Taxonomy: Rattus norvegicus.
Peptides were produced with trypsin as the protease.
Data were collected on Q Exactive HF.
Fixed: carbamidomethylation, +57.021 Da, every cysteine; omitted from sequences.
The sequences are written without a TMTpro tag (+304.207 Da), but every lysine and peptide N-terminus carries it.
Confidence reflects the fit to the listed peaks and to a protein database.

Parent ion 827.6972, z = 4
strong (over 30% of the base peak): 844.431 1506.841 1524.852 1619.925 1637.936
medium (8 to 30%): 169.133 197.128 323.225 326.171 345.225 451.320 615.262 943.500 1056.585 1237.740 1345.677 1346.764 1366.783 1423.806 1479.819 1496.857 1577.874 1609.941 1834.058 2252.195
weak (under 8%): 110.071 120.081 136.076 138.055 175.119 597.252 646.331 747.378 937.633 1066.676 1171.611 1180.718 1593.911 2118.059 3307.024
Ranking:
1. TKVENGEGTIPVESSDIVPTWDGIR	0.99
Modifications: only the fixed ones; Chemical formula: C133[13C]14H237N33[15N]4O48; Theoretical neutral mass: 3306.7593 Da; Share of listed intensity explained: 84%; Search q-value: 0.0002; Protein: Double-stranded RNA-specific adenosine deaminase (Adar, P55266); Measured neutral mass: 3306.760 Da; Stretches of unproven order: T1-V3, P11-V12, W21-D22, G23-I24
What each peak is:
* 844.431 = y_7
* 1637.936 = b_10
* 1524.852 = b_9
* 1506.841 = b_9-H2O
* 1619.925 = b_10-H2O
* 943.500 = y_8
* 1423.806 = b_8
* 345.225 = y_3
* 615.262 = int. PVESSD
* 1609.941 = a_10
* 1366.783 = b_7
* 2252.195 = b_16
* 1496.857 = a_9
* 169.133 = int. PV-CO
* 1056.585 = y_9
* 326.171 = int. PVE
* 1834.058 = b_12
* 197.128 = int. PV
* 1345.677 = y_12
* 1237.740 = b_6
* 1066.676 = b_4
* 1171.611 = y_10
* 747.378 = y_6
* 1180.718 = b_5
* 937.633 = b_3
* 175.119 = y_1
* 646.331 = y_5